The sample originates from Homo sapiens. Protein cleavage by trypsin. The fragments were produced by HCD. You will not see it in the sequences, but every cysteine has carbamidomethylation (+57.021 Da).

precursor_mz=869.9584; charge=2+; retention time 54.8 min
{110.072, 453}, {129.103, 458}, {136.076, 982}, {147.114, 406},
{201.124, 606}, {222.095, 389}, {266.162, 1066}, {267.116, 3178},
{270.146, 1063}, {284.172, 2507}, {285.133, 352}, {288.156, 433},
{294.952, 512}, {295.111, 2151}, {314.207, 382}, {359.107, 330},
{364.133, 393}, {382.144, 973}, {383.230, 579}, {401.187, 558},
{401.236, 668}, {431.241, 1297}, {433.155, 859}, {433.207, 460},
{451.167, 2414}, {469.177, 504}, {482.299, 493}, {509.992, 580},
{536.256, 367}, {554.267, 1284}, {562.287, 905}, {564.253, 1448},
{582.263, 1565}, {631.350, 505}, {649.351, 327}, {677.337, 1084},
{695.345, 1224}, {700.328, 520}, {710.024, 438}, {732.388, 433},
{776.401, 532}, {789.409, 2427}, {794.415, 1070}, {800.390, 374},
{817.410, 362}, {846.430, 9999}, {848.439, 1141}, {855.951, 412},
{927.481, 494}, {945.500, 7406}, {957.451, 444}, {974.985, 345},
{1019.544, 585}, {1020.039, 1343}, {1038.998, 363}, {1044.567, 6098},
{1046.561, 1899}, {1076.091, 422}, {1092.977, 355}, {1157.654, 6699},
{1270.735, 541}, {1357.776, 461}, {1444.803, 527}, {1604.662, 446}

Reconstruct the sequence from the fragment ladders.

Since the precursor at m/z 869.9584 has charge 2+, its neutral mass is 1737.902 Da.

Starting from water plus a proton (19.018), the y series reads from the C-terminus:
y1 147.114: +128.096 = K
y2 284.172: +137.058 = H
y3 431.241: +147.069 = F
y4 562.287: +131.046 = M
y6 732.388: +170.101 = perhaps A + V, or G + L/I (order unknown)
y7 789.409: +57.021 = G
y8 846.430: +57.021 = G
y9 945.500: +99.070 = V
y10 1044.567: +99.067 = V
y11 1157.654: +113.087 = L/I
y12 1270.735: +113.081 = L/I
y13 1357.776: +87.041 = S
y14 1444.803: +87.027 = S
Mass difference, last y ion to MH+: 294.11 = perhaps F + M(+15.99), or M + Y (order unknown)

Series: b; read from: N-terminus; start: a proton (1.007):
b2 295.111: +294.104 = perhaps F + M(+15.99), or M + Y (order unknown)
b3 382.144: +87.033 = S
b4 469.177: +87.033 = S
b5 582.263: +113.086 = L/I
b6 695.345: +113.082 = L/I
b7 794.415: +99.070 = V

Combined: [294.104 Da]SSLLVVGG[170.101 Da]MFHK. These steps give only the mass of each gap. I and L are not distinguished.

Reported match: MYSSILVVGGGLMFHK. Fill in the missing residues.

MY weighs 294.104, for the gap of 294.104.
GL weighs 170.106, for the gap of 170.101.
The whole peptide comes to 1737.895 Da, against 1737.902 measured.

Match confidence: firm
What each peak is: 147.11 -> y1+, 284.17 -> y2+, 431.24 -> y3+, 562.29 -> y4+, 732.39 -> y6+, 789.41 -> y7+, 846.43 -> y8+, 945.50 -> y9+, 1044.57 -> y10+, 1157.65 -> y11+, 1270.74 -> y12+, 1357.78 -> y13+, 1444.80 -> y14+, 295.11 -> b2+, 382.14 -> b3+, 469.18 -> b4+, 582.26 -> b5+, 695.35 -> b6+, 794.42 -> b7+, 129.10 -> y1-H2O+, 266.16 -> y2-H2O+, 364.13 -> b3-H2O+, 451.17 -> b4-H2O+, 564.25 -> b5-H2O+, 677.34 -> b6-H2O+, 776.40 -> b7-H2O+, 267.12 -> a2+, 554.27 -> a5+, 201.12 -> internal-SI, 270.15 -> internal-SSI-H2O, 285.13 -> internal-FH, 288.16 -> internal-SSI, 314.21 -> internal-SIL, 110.07 -> imm H, 136.08 -> imm Y